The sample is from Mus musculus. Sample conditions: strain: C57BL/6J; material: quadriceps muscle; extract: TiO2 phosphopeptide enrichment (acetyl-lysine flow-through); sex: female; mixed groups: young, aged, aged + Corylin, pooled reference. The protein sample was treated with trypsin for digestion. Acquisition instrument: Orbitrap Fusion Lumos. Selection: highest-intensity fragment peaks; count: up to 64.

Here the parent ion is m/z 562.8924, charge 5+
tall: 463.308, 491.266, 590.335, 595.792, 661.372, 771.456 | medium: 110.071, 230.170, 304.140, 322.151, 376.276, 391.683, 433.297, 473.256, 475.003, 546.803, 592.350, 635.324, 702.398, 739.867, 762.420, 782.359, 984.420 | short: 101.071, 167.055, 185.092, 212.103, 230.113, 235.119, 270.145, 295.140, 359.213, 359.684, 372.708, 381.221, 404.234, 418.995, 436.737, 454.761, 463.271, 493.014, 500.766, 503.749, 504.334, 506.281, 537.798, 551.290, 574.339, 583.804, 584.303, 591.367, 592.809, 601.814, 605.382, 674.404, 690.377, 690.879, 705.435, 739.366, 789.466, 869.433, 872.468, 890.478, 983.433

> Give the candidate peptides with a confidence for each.
[TMT6plex]-SSSVATQQTTLSSIPSHPS[Phospho]TAGK[TMT6plex] (prob. 95%)

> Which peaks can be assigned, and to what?
771.456 -> y6-H3PO4, 590.335 -> b4, 491.266 -> b3, 595.792 -> y9++, 661.372 -> b5, 546.803 -> y9-H3PO4++, 110.071 -> H immonium, 433.297 -> y2, 376.276 -> y1, 304.140 -> int. PSH-H2O, 322.151 -> int. PSH, 473.256 -> b3-H2O, 230.170 -> whole tag, 762.420 -> b6, 739.867 -> y12++ iso1, 890.478 -> b7, 454.761 -> y7-H3PO4++, 869.433 -> y6, 504.334 -> y3, 230.113 -> int. TQ, 739.366 -> y12++, 463.271 -> a3, 674.404 -> y5-H3PO4, 605.382 -> y4, 690.879 -> y12-H3PO4++ iso1, 404.234 -> b2, 503.749 -> y7++, 185.092 -> int. PS, 212.103 -> int. TQ-H2O, 872.468 -> b7-H2O, 690.377 -> y12-H3PO4++, 101.071 -> Q immonium, 235.119 -> int. HP
Likely interfering peptide: [TMT6plex]-EFEM[Oxidation]SNLQSK[TMT6plex] [z=3] - 463.308 -> y2, 506.281 -> b2, 591.367 -> y3, 635.324 -> b3, 782.359 -> b4, 983.433 -> b6